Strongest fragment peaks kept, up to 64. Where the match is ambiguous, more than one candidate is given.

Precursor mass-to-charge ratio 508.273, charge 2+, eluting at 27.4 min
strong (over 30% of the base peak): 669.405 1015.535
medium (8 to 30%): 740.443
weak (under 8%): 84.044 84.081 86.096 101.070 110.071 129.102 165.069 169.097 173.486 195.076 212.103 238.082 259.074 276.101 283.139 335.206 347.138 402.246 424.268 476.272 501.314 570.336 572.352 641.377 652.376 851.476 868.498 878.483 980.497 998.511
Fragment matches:
mz,ion
84.044,immonium Q-NH3
101.070,immonium Q
212.103,b2-CH4SO
259.074,b2-NH3
276.101,b2
283.139,b3-CH4SO
335.206,y6^2
347.138,b3
402.246,y3
424.268,PAVR internal
476.272,parent-CH4SO^2
501.314,y4
572.352,y5
652.376,y6-NH3
669.405,y6
740.443,y7
851.476,y8-NH3
868.498,y8
1015.535,parent
Call: M[+15.9949]QAPAVRQV, probability 99%
PTMs: oxidation on M1
Formula: C42H74N14O13S
Calculated mass: 1014.5280 Da
Matched intensity: 87%
Source protein: Activating transcription factor 7-interacting protein 1 (ATF7IP, Q6VMQ6)
Protein positions: 1081-1089
Organism: Homo sapiens
Measured neutral mass: 1014.531 Da

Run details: Sample organism: Homo sapiens. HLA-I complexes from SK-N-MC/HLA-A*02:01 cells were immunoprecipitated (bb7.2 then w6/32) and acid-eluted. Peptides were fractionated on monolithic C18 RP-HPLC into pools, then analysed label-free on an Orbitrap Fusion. Sample details: run type: fraction series; strain: SK-N-MC expressing HLA-A*02:01; material: cells; health: Ewing sarcoma; treatment: untreated; extract: HLA class I peptides (bb7.2 immunoprecipitation); fraction: 3. The peptides went into the measurement without being digested by a protease. What were the spectra measured on? Orbitrap Fusion.